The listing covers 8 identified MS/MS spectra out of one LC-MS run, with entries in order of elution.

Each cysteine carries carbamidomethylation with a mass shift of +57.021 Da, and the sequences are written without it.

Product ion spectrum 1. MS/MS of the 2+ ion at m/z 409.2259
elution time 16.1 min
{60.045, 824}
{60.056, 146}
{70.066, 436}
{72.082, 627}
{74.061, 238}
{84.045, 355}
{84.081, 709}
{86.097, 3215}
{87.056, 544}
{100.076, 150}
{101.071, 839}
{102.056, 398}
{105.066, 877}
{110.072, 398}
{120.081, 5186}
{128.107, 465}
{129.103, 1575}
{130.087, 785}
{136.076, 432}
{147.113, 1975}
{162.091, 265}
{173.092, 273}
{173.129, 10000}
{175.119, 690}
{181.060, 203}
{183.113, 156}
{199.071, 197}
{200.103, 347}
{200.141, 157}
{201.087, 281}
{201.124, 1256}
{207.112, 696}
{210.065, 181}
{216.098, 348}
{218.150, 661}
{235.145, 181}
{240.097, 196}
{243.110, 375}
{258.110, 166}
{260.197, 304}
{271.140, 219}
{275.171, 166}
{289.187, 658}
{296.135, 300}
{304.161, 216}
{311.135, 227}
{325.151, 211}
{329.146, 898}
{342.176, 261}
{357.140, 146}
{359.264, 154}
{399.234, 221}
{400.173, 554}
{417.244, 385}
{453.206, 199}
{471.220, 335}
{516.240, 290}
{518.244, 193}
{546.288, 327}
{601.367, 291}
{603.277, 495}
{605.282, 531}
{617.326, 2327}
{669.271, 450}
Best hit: SIAEQAAK
Conf.: high
Mods: none; Formula: C34H60N10O13; Precursor mass error: +3.8 ppm; Intensity explained: 62%; Backbone bonds with an ion: 6 of 7
Marked peaks: {"a1": 60.045, "imm(E-18)": 84.045, "imm(K-17)": 84.081, "imm(L/I)": 86.097, "imm(Q)": 101.071, "imm(E)": 102.056, "y1-18": 129.103, "y1-17": 130.087, "y1": 147.113, "int. AE-28": 173.092, "a2": 173.129, "b2-18": 183.113, "int. QA": 200.103, "y2-18": 200.141, "int. AE": 201.087, "b2": 201.124, "y2": 218.150, "int. EQ-18": 240.097, "int. EQ": 258.110, "int. QAA": 271.140, "y3": 289.187, "int. AEQ-18": 311.135, "int. AEQ": 329.146, "y4-18": 399.234, "y4": 417.244, "y5": 546.288, "y6": 617.326}

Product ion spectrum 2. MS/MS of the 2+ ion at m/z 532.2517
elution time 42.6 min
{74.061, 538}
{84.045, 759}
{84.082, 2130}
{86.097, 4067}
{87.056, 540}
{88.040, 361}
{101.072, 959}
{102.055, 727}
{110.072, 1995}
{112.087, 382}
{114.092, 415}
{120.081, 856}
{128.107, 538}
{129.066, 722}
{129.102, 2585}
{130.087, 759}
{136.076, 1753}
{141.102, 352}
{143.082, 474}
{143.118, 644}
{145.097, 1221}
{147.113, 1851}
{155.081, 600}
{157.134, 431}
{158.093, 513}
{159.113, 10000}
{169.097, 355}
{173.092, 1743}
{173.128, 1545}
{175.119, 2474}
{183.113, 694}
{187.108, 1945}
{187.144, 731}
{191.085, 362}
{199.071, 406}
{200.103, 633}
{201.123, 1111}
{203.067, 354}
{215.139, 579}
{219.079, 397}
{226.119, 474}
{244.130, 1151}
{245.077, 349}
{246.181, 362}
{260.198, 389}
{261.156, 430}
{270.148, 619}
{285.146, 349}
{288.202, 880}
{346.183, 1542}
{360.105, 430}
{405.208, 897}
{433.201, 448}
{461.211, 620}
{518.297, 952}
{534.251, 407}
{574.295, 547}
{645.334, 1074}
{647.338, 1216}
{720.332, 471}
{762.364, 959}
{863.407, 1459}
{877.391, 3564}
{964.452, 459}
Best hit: SVDDEITER
Conf.: high
Mods: none; Formula: C42H70N12O20; Precursor mass error: +5.6 ppm; Intensity explained: 43%; Backbone bonds with an ion: 6 of 8
Marked peaks: {"imm(T)": 74.061, "imm(E-18)": 84.045, "imm(L/I)": 86.097, "imm(D)": 88.040, "imm(E)": 102.055, "imm(R-17)": 112.087, "y1-17": 158.093, "a2": 159.113, "b2-18": 169.097, "y1": 175.119, "b2": 187.108, "int. DDE": 360.105, "y3": 405.208, "y4": 518.297, "y5": 647.338, "y6": 762.364, "y7": 877.391}

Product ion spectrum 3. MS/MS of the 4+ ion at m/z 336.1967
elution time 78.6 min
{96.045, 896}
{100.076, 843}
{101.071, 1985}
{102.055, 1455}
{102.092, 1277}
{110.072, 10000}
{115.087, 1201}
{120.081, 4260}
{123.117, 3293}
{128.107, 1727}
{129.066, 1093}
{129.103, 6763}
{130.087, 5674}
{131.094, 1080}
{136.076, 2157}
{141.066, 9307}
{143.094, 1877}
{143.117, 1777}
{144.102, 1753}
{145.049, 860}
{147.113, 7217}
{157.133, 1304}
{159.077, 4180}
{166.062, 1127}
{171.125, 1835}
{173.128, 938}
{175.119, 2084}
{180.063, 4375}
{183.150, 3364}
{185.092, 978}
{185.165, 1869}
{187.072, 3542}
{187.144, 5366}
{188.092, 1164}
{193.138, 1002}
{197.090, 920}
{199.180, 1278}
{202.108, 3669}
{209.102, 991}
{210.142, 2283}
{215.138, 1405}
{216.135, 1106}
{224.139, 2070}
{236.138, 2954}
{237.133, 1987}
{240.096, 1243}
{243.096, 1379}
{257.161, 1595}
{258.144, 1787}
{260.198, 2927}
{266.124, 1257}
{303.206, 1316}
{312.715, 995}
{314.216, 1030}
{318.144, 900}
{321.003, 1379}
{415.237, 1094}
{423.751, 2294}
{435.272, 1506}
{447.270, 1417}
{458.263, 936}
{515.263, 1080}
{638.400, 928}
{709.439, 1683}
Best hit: ADPIVHALLHQK
Conf.: fairly high
Mods: none; Formula: C61H100N18O16; Precursor mass error: +0.9 ppm; Intensity explained: 36%; Backbone bonds with an ion: 5 of 11
Marked peaks: {"imm(Q)": 101.071, "imm(H)": 110.072, "y1-18": 129.103, "y1-17": 130.087, "y1": 147.113, "a2": 159.077, "b2": 187.072, "y2-18": 257.161, "y2-17": 258.144, "y7-17(2+)": 415.237, "y7(2+)": 423.751, "int. HALL": 435.272, "int. PIVH": 447.270, "y5": 638.400, "y6": 709.439}

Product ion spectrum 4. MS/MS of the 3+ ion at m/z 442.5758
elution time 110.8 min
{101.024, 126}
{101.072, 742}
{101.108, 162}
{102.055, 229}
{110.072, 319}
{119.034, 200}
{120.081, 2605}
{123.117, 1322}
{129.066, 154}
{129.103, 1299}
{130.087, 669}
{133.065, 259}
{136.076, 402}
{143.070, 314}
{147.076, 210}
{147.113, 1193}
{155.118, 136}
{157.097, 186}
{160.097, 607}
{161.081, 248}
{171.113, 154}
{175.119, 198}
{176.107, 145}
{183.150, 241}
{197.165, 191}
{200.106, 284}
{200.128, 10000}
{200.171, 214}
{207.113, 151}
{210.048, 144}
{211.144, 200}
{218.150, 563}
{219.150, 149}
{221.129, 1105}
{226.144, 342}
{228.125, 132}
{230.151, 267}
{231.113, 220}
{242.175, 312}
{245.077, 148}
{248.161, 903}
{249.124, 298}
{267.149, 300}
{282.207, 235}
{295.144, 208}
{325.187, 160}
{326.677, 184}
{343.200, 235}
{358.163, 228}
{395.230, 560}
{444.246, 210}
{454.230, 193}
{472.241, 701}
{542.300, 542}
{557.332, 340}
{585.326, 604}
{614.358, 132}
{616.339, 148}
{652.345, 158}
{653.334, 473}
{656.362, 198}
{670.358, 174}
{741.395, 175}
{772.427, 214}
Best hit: KVDELAQFFTK
Conf.: high
Mods: none; Formula: C62H96N14O18; Precursor mass error: +2.2 ppm; Intensity explained: 39%; Backbone bonds with an ion: 8 of 10
Marked peaks: {"imm(Q)": 101.072, "a1": 101.108, "imm(E)": 102.055, "imm(F)": 120.081, "y1-18": 129.103, "y1-17": 130.087, "y1": 147.113, "b2-17": 211.144, "y2-18": 230.151, "y2": 248.161, "b3-18": 325.187, "y5-18(2+)": 326.677, "b3": 343.200, "int. DEL": 358.163, "y3": 395.230, "a4": 444.246, "b4-18": 454.230, "b4": 472.241, "y4": 542.300, "a5": 557.332, "b5": 585.326, "y5-18": 652.345, "y5-17": 653.334, "b6": 656.362, "y5": 670.358, "y6": 741.395}

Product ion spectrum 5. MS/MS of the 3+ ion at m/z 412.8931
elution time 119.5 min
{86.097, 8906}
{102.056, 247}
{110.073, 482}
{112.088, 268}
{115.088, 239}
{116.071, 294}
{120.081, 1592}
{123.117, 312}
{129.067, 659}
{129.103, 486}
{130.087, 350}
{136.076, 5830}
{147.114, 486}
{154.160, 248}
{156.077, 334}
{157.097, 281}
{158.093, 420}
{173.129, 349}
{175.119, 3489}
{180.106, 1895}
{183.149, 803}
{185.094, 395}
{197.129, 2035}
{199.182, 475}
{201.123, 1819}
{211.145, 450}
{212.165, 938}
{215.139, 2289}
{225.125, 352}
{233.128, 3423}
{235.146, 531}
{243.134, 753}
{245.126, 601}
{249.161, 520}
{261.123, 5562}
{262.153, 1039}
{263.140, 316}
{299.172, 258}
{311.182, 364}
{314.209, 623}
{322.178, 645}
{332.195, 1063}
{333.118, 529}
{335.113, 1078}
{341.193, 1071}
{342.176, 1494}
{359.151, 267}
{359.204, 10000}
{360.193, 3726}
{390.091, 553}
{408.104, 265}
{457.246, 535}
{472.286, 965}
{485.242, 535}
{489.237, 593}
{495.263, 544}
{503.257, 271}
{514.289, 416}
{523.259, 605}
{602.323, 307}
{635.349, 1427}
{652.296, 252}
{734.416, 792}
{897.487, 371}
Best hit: EIPYVYIPSR
Conf.: high
Mods: none; Formula: C59H89N13O16; Precursor mass error: +2.0 ppm; Intensity explained: 76%; Backbone bonds with an ion: 8 of 9
Marked peaks: {"imm(L/I)": 86.097, "a1": 102.056, "imm(R-17)": 112.088, "imm(Y)": 136.076, "int. PS-28": 157.097, "y1-17": 158.093, "y1": 175.119, "y3(2+)": 180.106, "int. IP-28": 183.149, "int. PS": 185.094, "int. IP": 211.145, "a2": 215.139, "b2-18": 225.125, "int. PY-28": 233.128, "int. YV-28": 235.146, "b2": 243.134, "y2-17": 245.126, "int. PY": 261.123, "y2": 262.153, "int. YV": 263.140, "b3-18": 322.178, "y3-18": 341.193, "y3-17": 342.176, "y3": 359.204, "int. PYV": 360.193, "y4": 472.286, "b4-18": 485.242, "b4": 503.257, "int. PYVY": 523.259, "b5": 602.323, "y5": 635.349, "y6": 734.416, "y7": 897.487}

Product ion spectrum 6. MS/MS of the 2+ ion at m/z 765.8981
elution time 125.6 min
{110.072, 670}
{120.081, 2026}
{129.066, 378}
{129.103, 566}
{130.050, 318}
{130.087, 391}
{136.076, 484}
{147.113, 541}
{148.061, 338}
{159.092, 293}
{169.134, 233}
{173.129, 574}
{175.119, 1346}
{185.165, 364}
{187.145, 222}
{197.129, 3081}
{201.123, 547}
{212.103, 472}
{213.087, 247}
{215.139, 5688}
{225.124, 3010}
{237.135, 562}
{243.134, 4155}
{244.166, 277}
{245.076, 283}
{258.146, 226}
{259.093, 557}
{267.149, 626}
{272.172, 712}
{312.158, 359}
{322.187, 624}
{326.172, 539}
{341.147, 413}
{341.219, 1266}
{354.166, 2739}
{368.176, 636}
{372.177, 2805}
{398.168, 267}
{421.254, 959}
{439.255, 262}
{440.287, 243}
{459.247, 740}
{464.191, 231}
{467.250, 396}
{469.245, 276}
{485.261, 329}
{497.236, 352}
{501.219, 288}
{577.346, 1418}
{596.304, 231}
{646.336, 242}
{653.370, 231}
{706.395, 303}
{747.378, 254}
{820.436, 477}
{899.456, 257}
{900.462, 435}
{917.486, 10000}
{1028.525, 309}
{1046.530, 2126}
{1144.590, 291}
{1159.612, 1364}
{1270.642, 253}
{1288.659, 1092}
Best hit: EIELEPNEGVVFR
Conf.: high
Mods: none; Formula: C68H107N17O23; Precursor mass error: +5.9 ppm; Intensity explained: 71%; Backbone bonds with an ion: 10 of 12
Marked peaks: {"imm(F)": 120.081, "y1": 175.119, "int. PN": 212.103, "a2": 215.139, "b2-18": 225.124, "b2": 243.134, "y2": 322.187, "int. EPN": 341.147, "b3-18": 354.166, "b3": 372.177, "int. PNEG": 398.168, "y3": 421.254, "y8(2+)": 459.247, "b4-18": 467.250, "b4": 485.261, "int. PNEGV": 497.236, "y5": 577.346, "int. PNEGVV": 596.304, "y6": 706.395, "y7": 820.436, "y8-17": 900.462, "y8": 917.486, "y9-18": 1028.525, "y9": 1046.530, "y10": 1159.612, "y11-18": 1270.642, "y11": 1288.659}

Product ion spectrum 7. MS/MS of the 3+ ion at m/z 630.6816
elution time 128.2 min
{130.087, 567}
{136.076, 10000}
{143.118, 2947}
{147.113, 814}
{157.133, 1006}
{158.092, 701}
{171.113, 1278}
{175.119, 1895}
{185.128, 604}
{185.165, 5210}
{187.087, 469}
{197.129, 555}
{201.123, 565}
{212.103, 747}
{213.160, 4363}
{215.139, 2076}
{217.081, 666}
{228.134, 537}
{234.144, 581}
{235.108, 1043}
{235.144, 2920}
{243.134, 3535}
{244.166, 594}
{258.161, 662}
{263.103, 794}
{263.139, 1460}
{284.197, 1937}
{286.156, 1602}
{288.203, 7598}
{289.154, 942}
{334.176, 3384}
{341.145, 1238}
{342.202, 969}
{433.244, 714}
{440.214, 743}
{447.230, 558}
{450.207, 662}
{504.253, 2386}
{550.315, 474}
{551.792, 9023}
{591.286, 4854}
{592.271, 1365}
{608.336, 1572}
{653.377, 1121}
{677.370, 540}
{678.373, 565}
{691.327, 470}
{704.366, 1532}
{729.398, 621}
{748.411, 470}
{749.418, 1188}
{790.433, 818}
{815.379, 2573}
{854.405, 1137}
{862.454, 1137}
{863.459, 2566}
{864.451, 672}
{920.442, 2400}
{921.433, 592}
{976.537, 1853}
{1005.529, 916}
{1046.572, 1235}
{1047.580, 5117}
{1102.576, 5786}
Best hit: GIYVLEIPGSAHHLDLR
Conf.: high
Mods: none; Formula: C86H136N24O24; Precursor mass error: +3.7 ppm; Intensity explained: 50%; Backbone bonds with an ion: 10 of 16
Marked peaks: {"imm(Y)": 136.076, "a2": 143.118, "y1-17": 158.092, "b2": 171.113, "y1": 175.119, "int. LE-28": 215.139, "int. YV-28": 235.144, "int. LE": 243.134, "int. YV": 263.139, "y2": 288.203, "b3": 334.176, "int. VLE": 342.202, "b4": 433.244, "int. PGSAH": 450.207, "y10(2+)": 551.792, "y11(2+)": 608.336, "y5": 653.377, "y13(2+)": 729.398, "y6": 790.433, "y9": 1005.529, "y10": 1102.576}
Likely interfering peptide: IVALNAQNFLR, 2+, precursor 629.87. Ions: b2 213.160, b3 284.197, y5 677.370, y6 748.411, y7 862.454, y9 1046.572

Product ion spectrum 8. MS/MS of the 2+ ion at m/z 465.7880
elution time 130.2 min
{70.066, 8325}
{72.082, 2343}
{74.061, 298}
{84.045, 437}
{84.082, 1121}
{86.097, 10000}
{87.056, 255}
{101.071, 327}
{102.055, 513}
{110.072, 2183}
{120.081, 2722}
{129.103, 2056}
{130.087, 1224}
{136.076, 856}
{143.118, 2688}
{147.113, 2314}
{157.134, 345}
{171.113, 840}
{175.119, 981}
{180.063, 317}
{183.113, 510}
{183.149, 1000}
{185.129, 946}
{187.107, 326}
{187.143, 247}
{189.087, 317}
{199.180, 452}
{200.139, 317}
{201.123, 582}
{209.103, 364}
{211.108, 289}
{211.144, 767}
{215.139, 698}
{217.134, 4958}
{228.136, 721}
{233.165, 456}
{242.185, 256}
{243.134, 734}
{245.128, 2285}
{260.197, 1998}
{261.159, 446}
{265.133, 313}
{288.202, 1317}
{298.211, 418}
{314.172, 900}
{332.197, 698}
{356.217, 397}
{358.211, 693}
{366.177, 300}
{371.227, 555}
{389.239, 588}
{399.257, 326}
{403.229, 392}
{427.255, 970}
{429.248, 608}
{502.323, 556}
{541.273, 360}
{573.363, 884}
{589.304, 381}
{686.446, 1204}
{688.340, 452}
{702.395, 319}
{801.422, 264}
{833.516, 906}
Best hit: PFLALELK
Conf.: high
Mods: none; Formula: C46H75N9O11; Precursor mass error: +3.1 ppm; Intensity explained: 71%; Backbone bonds with an ion: 7 of 7
Marked peaks: {"imm(P)": 70.066, "imm(E-18)": 84.045, "imm(K-17)": 84.082, "imm(L/I)": 86.097, "imm(E)": 102.055, "imm(F)": 120.081, "y1-18": 129.103, "y1-17": 130.087, "y1": 147.113, "int. LA-28": 157.134, "int. LA": 185.129, "int. LE-28": 215.139, "a2": 217.134, "int. FL-28": 233.165, "y2-18": 242.185, "int. LE": 243.134, "b2": 245.128, "y2": 260.197, "int. FL": 261.159, "int. LAL": 298.211, "int. ALE": 314.172, "int. FLA": 332.197, "int. LEL": 356.217, "b3": 358.211, "y3-18": 371.227, "y3": 389.239, "int. LALE": 427.255, "b4": 429.248, "y4": 502.323, "y5": 573.363, "y6": 686.446, "y7": 833.516}

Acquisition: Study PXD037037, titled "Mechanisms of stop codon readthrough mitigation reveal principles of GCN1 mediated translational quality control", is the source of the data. Organisms in this study: Caenorhabditis elegans and Homo sapiens. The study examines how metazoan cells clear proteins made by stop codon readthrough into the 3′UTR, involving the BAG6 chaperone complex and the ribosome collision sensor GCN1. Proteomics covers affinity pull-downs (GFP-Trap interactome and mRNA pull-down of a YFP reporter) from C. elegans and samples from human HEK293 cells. Protein digestion was performed with trypsin. MS2 spectra: HCD, acquired on Q Exactive HF.